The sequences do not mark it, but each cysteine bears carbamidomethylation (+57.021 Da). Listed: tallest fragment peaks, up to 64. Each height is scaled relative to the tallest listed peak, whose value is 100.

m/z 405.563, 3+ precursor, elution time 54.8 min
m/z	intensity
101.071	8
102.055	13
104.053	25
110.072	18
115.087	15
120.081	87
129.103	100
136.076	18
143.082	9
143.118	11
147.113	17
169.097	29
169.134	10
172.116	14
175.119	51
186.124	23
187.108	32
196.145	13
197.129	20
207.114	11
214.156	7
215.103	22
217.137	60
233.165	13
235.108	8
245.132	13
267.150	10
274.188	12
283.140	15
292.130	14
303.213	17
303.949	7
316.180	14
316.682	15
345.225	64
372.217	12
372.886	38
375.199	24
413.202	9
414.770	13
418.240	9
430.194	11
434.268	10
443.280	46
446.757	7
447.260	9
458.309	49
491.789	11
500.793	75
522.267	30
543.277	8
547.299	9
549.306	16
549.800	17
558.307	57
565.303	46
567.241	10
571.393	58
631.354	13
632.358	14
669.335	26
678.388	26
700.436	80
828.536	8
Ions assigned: imm(E) at 102.06 | y1 at 175.12 | a2 at 187.11 | b2 at 215.10 | y2 at 274.19 | y3 at 345.23 | y7++ at 414.77 | internal N(deam)GKE at 430.19 | y8++ at 443.28 | y4 at 458.31 | y9-H2O++ at 491.79 | y9++ at 500.79 | y10-H2O++ at 549.31 | y10-NH3++ at 549.80 | y10++ at 558.31 | y5 at 571.39 | y6 at 700.44 | y7 at 828.54
Candidates:
  VDN(deam)GKELIAVR, probability 99%
Molecular formula: C52H91N15O18
Theoretical neutral mass: 1213.6667 Da
Source protein: Fatty acid-binding protein, intestinal (Fabp2, P55050)
Location: 97-107
Observed mass: 1213.667 Da
Residues whose order the peaks leave open: none

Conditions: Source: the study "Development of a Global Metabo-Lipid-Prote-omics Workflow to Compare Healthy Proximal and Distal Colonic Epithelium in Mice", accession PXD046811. The sample was sourced from Mus musculus. Sample conditions: genotype: wild type; health: healthy. The enzyme used for digestion was trypsin. The instrument was Q Exactive HF-X, and the fragmentation method was HCD.